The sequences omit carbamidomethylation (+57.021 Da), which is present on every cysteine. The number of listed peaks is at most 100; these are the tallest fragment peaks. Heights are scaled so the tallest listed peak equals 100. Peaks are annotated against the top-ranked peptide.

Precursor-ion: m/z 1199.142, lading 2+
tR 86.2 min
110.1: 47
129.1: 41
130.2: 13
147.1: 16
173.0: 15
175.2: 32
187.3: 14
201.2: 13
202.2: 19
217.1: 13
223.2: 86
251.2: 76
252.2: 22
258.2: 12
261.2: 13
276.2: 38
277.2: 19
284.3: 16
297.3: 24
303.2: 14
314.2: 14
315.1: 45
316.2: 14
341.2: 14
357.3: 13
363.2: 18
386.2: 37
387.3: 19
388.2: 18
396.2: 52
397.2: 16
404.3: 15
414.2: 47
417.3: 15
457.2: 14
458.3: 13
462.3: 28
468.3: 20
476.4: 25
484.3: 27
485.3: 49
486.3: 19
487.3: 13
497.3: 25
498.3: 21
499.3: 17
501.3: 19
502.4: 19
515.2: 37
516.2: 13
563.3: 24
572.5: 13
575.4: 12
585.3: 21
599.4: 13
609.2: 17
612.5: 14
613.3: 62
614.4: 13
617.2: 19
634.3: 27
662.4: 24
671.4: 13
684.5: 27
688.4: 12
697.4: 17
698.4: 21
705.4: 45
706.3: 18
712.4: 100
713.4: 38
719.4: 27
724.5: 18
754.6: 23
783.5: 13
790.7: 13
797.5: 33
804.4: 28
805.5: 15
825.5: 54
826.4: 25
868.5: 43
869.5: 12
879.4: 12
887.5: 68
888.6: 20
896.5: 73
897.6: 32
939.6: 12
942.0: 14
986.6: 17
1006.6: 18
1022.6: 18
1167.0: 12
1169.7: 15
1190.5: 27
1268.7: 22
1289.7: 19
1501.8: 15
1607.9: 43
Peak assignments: 110.1 [H immonium], 175.2 [y(1)], 202.2 [b(2)], 315.1 [b(3)], 386.2 [b(4)], 484.3 [y(4)], 497.3 [b(5)-H2O], 515.2 [b(5)], 516.2 [b(5) iso1], 585.3 [y(10)^2], 634.3 [a(6)], 662.4 [b(6)], 754.6 [y(7)], 804.4 [y(14)^2], 868.5 [y(15)^2], 887.5 [b(8)], 888.6 [b(8) iso1], 942.0 [y(16)^2], 1022.6 [y(9)], 1169.7 [y(10)], 1268.7 [y(11)], 1607.9 [y(14)]
Interpretation: NSIAEFKPEIVFHMAAQPLVR, probability 0.99
PTMs: none
Formula: C110H173N29O29S
Calculated mass: 2396.2675 Da
Intensity explained: 26%
Cleavages seen: 13 of 20
Residues the ladder does not order: N1-S2, E9-I10, H13-M14, A15-Q17, P18-V20

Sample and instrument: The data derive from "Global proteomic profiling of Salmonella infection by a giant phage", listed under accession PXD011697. Taxonomy: Salmonella phage SPN3US. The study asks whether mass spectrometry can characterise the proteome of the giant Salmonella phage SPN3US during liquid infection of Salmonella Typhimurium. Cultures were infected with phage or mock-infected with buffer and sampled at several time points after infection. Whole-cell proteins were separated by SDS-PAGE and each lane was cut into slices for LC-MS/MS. Recorded for this sample: material: cells; medium: M9CA medium with glucose. Protein digestion was performed with trypsin. MS/MS acquired on Orbitrap Fusion Lumos. Fragment tolerance: 0.5 m/z.